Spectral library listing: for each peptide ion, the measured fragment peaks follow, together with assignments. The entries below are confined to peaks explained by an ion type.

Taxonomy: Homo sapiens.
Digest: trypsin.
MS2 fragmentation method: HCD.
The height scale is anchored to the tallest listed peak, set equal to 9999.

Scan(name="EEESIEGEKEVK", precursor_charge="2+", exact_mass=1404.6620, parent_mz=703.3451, moz=np.array([129.103, 147.114, 231.099, 241.083, 246.183, 259.094, 457.159, 565.294, 689.386, 694.336, 818.429, 931.521, 1018.551, 1147.589]), i=np.array([1057, 1190, 1229, 2893, 2549, 1598, 1361, 1352, 5165, 9999, 5551, 2379, 3025, 2272]), annotation=["y(1)-H2O", "y(1)", "a(2)", "b(2)-H2O", "y(2)", "b(2)", "b(4)-H2O", "y(10)-H2O^2", "y(6)", "prec-H2O^2", "y(7)", "y(8)", "y(9)", "y(10)"])
Match probability: 99%

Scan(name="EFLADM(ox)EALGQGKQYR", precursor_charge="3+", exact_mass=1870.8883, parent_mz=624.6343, moz=np.array([120.080, 157.134, 175.119, 185.129, 249.122, 259.106, 263.070, 277.117, 300.155, 334.106, 338.180, 348.120, 372.191, 381.700, 390.204, 392.110, 418.720, 463.148, 466.237, 475.264, 494.906, 510.782, 532.598, 566.299, 575.301, 594.336, 616.819, 648.819, 651.353, 674.331, 697.822, 706.332, 709.853, 732.847, 741.850, 762.384, 766.395, 766.895, 779.415, 798.392, 836.433, 949.517, 1020.559, 1149.603]), i=np.array([2529, 965, 1025, 793, 8080, 1566, 827, 4018, 463, 475, 917, 470, 3335, 318, 899, 1240, 1557, 1816, 1910, 1554, 322, 2267, 774, 694, 2389, 285, 2208, 4270, 3359, 3501, 423, 7875, 5659, 985, 9999, 352, 2256, 2383, 1290, 3615, 8539, 4150, 2408, 1221]), annotation=["imm. F", "internal LA-CO", "y(1)", "internal LA", "a(2)", "b(2)-H2O", "internal DM(ox)", "b(2)", "internal LAD", "internal ADM(ox)", "y(2)", "internal M(ox)EA", "b(3)-H2O", "y(6)-NH3^2", "b(3)", "internal DM(ox)E", "y(7)^2", "internal ADM(ox)E", "y(3)", "y(8)^2", "y(13)^3", "y(9)^2", "y(14)^3", "y(10)-H2O^2", "y(10)^2", "y(4)", "y(11)-CH4SO^2", "y(11)^2", "y(5)", "y(12)-CH4SO^2", "y(12)-NH3^2", "y(12)^2", "y(13)-CH4SO^2", "y(13)-H2O^2", "y(13)^2", "y(6)-NH3", "y(14)-CH4SO^2", "y(14)-CH4SO^2+i", "y(6)", "y(14)^2", "y(7)", "y(8)", "y(9)", "y(10)"])
Match probability: 99%

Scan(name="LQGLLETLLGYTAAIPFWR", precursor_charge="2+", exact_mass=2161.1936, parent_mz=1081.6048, moz=np.array([175.119, 242.150, 284.197, 299.171, 384.261, 395.229, 412.254, 588.291, 605.318, 718.411, 737.420, 789.440, 850.506, 851.499, 860.479, 868.505, 961.514, 1124.587, 1181.615, 1294.694, 1407.759, 1508.824, 1509.832, 1637.866, 1750.945, 1751.947]), i=np.array([589, 801, 449, 1832, 729, 457, 730, 437, 9999, 1560, 819, 755, 646, 587, 2296, 642, 3076, 2012, 9086, 6274, 1446, 1808, 2447, 2337, 1595, 1899]), annotation=["y(1)", "b(2)", "internal GLL", "b(3)", "a(4)", "b(4)-NH3", "b(4)", "y(4)-NH3", "y(4)", "y(5)", "b(7)-H2O", "y(6)", "b(8)-H2O", "b(8)-NH3", "y(7)", "b(8)", "y(8)", "y(9)", "y(10)", "y(11)", "y(12)", "y(13)", "y(13)+i", "y(14)", "y(15)", "y(15)+i"])
Match probability: 99%